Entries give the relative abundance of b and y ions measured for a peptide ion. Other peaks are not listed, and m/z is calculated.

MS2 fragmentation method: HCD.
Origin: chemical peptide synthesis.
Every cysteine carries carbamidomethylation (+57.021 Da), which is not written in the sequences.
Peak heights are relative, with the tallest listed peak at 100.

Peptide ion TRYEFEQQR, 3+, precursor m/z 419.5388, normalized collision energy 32
(175.119 23) y1
(258.156 22) b2
(275.635 3) b4++
(303.178 26) y2
(421.219 17) b3
(431.236 60) y3
(550.262 100) b4
(560.279 42) y4
(697.330 32) b5
(707.347 11) y5
(826.373 6) b6

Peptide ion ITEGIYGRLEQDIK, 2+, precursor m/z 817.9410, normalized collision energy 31
(147.113 47) y1
(215.139 22) b2
(260.197 89) y2
(375.224 10) y3
(401.203 26) b4
(503.282 10) y4
(514.287 7) b5
(561.301 2) y9++
(632.325 8) y5
(646.354 24) y11++
(677.350 2) b6
(688.346 16) b12++
(710.875 22) y12++
(745.409 3) y6
(761.399 45) y13++
(890.473 6) b8
(958.532 21) y8
(1003.557 6) b9
(1121.595 42) y9
(1132.600 18) b10
(1234.679 7) y10
(1260.658 7) b11
(1291.700 17) y11
(1375.685 100) b12
(1420.743 15) y12
(1488.769 12) b13
(1521.791 3) y13

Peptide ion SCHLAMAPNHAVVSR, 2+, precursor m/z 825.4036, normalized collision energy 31
(175.119 6) y1
(248.070 2) b2
(262.151 5) y2
(361.219 5) y3
(385.129 71) b3
(440.243 2) y8++
(460.288 5) y4
(498.213 35) b4
(531.325 6) y5
(569.250 37) b5
(576.801 2) y11++
(633.343 3) y12++
(668.384 4) y6
(700.291 18) b6
(701.872 19) y13++
(771.328 15) b7
(781.888 2) y14++
(879.480 79) y8
(950.517 52) y9
(1081.557 61) y10
(1152.594 100) y11
(1190.519 3) b11
(1265.678 39) y12
(1289.588 2) b12
(1388.656 2) b13
(1402.737 5) y13

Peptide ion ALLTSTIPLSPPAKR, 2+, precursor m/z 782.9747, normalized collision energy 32
(175.119 3) y1
(185.128 8) b2
(298.213 6) b3
(399.260 9) b4
(433.266 4) y8++
(568.357 11) y5
(587.340 3) b6
(634.372 1) y12++
(655.389 5) y6
(690.914 1) y13++
(768.473 2) y7
(865.525 100) y8
(978.609 10) y9
(1079.657 8) y10
(1166.689 9) y11
(1267.737 8) y12
(1380.821 1) y13

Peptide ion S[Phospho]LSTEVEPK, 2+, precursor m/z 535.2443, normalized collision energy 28
(147.113 20) y1
(244.166 100) y2
(281.090 13) b2
(368.122 7) b3
(373.208 5) y3
(472.277 16) y4
(601.319 24) y5
(702.367 30) y6
(789.399 57) y7

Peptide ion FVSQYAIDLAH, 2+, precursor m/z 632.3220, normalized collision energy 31
(156.077 100) y1
(227.114 42) y2
(247.144 88) b2
(334.176 13) b3
(340.198 26) y3
(455.225 48) y4
(462.235 5) b4
(465.738 2) y8++
(509.254 2) y9++
(568.309 32) y5
(625.298 5) b5
(639.346 62) y6
(802.409 74) y7
(930.468 7) y8
(1017.500 89) y9
(1116.568 5) y10

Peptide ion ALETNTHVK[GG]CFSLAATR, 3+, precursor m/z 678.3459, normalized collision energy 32
(175.119 18) y1
(185.128 39) b2
(314.171 4) b3
(347.204 10) y3
(418.241 24) y4
(531.325 15) y5
(584.301 4) y9++
(618.357 34) y6
(633.835 5) y10++
(702.364 56) y11++
(752.888 19) y12++
(765.425 24) y7
(809.910 21) y13++
(860.433 53) y14++
(866.437 5) b8
(924.955 89) y15++
(925.456 100) y8
(1167.594 42) y9
(1266.662 23) y10